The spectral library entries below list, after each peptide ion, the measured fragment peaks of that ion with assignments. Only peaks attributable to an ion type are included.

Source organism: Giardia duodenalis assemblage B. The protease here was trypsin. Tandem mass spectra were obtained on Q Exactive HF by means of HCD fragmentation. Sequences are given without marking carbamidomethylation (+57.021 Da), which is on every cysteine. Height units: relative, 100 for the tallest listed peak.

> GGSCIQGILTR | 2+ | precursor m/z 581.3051
84.045 6 Q-NH3 immonium
86.097 100 L/I immonium
87.056 5 a2
101.072 10 Q immonium
115.051 4 b2
133.043 9 C(cam) immonium
158.092 3 y1-NH3
175.119 20 y1
202.083 4 b3
276.166 3 y2
344.102 4 b4-H2O
362.114 3 b4
389.250 11 y3
559.357 16 y5
572.312 4 prec-H2O^2+
687.414 28 y6
800.508 10 y7
960.533 3 y8
Estimated probability: 99%

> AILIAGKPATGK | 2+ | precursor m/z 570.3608
84.081 9 K-NH3 immonium
86.097 100 L/I immonium
129.102 26 y1-H2O
130.086 7 y1-NH3
147.113 10 y1
157.134 45 a2
185.129 48 b2
186.125 5 y2-H2O
199.181 20 internal IL-CO
204.134 11 y2
227.175 9 internal IL
242.150 4 internal IAG
270.144 3 internal PAT
298.212 38 b3
305.183 3 y3
365.218 7 y8^2+
411.295 4 b4
421.757 11 y9^2+
473.272 24 y5
478.300 12 y10^2+
658.392 17 y7
729.426 41 y8
842.510 20 y9
955.595 10 y10
Estimated probability: 99%

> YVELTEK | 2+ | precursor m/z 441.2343
72.082 13 V immonium
74.061 3 T immonium
84.045 3 E-H2O immonium
84.081 9 K-NH3 immonium
86.097 18 L/I immonium
102.055 4 E immonium
129.102 19 y1-H2O
130.086 5 y1-NH3
136.076 100 Y immonium
147.113 13 y1
187.144 2 internal LT-CO
197.127 1 internal LT-H2O
201.124 1 internal VE-CO
215.139 5 internal LT
225.123 2 internal EL-H2O
229.118 2 internal VE
231.098 3 internal TE
235.144 76 a2
243.133 2 internal EL
258.144 5 y2-H2O
263.140 11 b2
276.156 7 y2
326.170 5 internal ELT-H2O
344.179 2 internal ELT
377.203 14 y3
472.280 2 y4-H2O
473.224 2 internal ELTE
490.284 9 y4
601.315 11 y5-H2O
619.330 32 y5
718.397 10 y6
Estimated probability: 99%

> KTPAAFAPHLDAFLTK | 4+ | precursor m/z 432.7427
120.081 100 F immonium
129.102 25 y1-H2O
130.086 10 y1-NH3
147.113 11 y1
212.139 4 b2-H2O
230.149 8 b2
240.134 10 internal PAA
248.161 15 y2
270.145 4 internal TPA
309.192 3 b3-H2O
327.202 6 b3
361.242 5 y3
380.229 8 b4-H2O
381.215 4 b4-NH3
398.239 16 b4
441.278 3 a5
451.266 7 b5-H2O
463.226 4 internal PHLD
469.276 9 b5
472.762 27 y8^2+
508.312 4 y4
521.288 20 y9^2+
579.348 6 y5
630.346 3 y11^2+
681.334 6 internal PHLDAF
694.381 9 y6
807.464 17 y7
944.508 5 y8
Estimated probability: 99%